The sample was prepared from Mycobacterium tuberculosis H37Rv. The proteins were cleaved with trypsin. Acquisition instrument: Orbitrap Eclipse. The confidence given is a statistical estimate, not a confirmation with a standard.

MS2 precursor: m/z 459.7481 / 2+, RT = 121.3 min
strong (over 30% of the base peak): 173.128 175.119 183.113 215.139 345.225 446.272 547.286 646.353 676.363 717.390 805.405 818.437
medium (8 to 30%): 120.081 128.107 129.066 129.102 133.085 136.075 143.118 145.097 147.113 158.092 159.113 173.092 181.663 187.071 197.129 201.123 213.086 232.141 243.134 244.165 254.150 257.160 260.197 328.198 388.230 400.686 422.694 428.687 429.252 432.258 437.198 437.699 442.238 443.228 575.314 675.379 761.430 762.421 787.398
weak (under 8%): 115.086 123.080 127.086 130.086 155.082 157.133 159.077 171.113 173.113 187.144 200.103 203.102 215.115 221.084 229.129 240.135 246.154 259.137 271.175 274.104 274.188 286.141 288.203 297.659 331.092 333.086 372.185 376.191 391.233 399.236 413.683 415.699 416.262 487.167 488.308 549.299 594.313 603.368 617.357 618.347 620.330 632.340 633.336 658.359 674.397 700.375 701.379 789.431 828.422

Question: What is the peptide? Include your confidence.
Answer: IETETGIR
Probability correct: 0.99
Could also be: -

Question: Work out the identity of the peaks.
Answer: 175.119: y1; 288.203: y2; 345.225: y3; 446.272: y4; 575.314: y5; 676.363: y6; 805.405: y7; 243.134: b2; 158.092: y1-NH3; 271.175: y2-NH3; 328.198: y3-NH3; 787.398: y7-H2O; 215.139: a2

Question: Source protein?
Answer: Mycolipanoate synthase (msl3, A0A089QRB9), residues 2050 to 2057 (not unique: other genes encoding it, 1).

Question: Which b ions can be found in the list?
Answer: b2.